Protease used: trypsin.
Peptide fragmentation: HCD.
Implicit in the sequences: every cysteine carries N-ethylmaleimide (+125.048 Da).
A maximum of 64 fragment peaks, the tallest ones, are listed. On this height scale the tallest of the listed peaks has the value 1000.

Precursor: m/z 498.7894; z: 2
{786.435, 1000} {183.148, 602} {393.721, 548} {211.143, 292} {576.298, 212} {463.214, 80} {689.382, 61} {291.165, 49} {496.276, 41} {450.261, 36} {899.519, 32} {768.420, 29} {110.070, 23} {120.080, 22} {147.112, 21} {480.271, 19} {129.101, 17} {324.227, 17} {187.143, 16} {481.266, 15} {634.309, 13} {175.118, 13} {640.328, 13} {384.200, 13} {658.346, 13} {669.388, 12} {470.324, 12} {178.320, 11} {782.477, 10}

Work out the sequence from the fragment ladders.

The precursor at m/z 498.7894 with charge 2+ has a neutral mass of 995.564 Da.

y ions read from the C-terminal end; the starting point is water plus a proton (19.018):
y1 147.112: +128.094 = K
y3 291.165: +144.053 = perhaps G + S (order unknown)
y5 463.214: +172.049 = perhaps D + G (order unknown)
y6 576.298: +113.084 = L/I
y7 689.382: +113.084 = L/I
y8 786.435: +97.053 = P
y9 899.519: +113.084 = L/I
Gap from the last y ion to MH+: 97.05 = P

From these steps alone: PLPLL<172.049><144.053>K. I and L are not distinguished.

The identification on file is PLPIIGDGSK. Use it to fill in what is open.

172.049 = GD (calculated 172.048)
144.053 = GS (calculated 144.053)
Total: 995.565 Da calculated, 995.564 Da from the precursor.

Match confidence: very high, 99%
Explained peaks:
y8 786.44
a2 183.15
y8^2 393.72
b2 211.14
y6 576.30
y5 463.21
y7 689.38
y3 291.17
int. PIIGD 496.28
y9^2 450.26
y9 899.52
y8-H2O 768.42
y1 147.11
y1-H2O 129.10
int. LPI 324.23